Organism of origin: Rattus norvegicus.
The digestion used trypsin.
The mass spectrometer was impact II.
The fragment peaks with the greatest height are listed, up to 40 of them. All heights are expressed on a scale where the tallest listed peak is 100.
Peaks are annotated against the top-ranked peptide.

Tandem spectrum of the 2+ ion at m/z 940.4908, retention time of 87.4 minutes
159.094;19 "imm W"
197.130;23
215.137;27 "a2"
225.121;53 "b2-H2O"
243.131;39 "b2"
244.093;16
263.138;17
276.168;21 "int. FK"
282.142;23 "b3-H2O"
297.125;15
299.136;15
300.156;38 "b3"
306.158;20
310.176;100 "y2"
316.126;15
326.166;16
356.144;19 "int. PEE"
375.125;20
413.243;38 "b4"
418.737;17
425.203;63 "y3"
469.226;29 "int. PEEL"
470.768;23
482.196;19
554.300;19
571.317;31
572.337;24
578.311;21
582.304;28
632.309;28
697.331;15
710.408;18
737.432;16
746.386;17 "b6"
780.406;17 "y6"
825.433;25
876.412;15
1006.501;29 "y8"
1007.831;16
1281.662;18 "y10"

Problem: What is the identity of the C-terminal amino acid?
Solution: Lysine (K)

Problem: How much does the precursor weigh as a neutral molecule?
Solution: (m/z − 1.00728) × 2 = 1878.967 Da.

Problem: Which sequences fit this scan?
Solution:
1. EIGLWFKPEELIDYK (confidence 99%)

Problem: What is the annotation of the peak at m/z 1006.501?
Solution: m/z 1006.501 represents y8, namely the last 8 residues (PEELIDYK), charge 1+.